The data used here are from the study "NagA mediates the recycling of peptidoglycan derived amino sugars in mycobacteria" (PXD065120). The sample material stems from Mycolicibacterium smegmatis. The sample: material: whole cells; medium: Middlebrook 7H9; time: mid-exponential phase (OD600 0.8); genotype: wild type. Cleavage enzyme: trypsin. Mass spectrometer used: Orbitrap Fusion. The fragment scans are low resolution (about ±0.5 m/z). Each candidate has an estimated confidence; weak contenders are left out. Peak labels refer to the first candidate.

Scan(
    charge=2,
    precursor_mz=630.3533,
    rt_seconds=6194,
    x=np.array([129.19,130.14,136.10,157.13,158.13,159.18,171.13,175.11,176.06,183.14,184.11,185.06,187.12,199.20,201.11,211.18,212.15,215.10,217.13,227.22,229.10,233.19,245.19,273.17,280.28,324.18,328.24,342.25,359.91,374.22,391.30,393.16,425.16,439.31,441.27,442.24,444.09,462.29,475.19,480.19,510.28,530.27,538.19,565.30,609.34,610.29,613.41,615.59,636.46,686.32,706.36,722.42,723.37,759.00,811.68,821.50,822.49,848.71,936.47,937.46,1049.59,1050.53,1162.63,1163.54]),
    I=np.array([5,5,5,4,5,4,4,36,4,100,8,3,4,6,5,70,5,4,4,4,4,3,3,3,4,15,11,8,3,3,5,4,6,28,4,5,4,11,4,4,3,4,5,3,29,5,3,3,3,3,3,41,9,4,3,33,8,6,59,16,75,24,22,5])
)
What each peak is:
* 175.11 = y1+ +R
* 391.30 = y3+ +TD
* 462.29 = y4+ +A
* 609.34 = y5+ +F
* 722.42 = y6+ +L
* 821.50 = y7+ +V
* 936.47 = y8+ +D
* 1049.59 = y9+ +L
* 1162.63 = y10+ +L
* 211.18 = b2+ +PL
* 324.18 = b3+ +L
* 439.31 = b4+ +D
* 157.13 = y1-H2O+
* 158.13 = y1-NH3+
* 273.17 = y2-NH3+
* 374.22 = y3-NH3+
* 183.14 = a2+
* 610.29 = y5+ iso1
* 723.37 = y6+ iso1
* 822.49 = y7+ iso1
* 937.46 = y8+ iso1
* 1050.53 = y9+ iso1
* 1163.54 = y10+ iso1
Peptide candidates: {"PLLDVLFATDR": "99%"}
PTMs: none; Formula: C58H94N14O17; Calculated mass: 1258.6921 Da; Cleavages seen: 9 of 10; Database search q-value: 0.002; From protein: Polyketide synthase (pks, Q3L885); Location: 2141-2151; Stretches of unproven order: T9-D10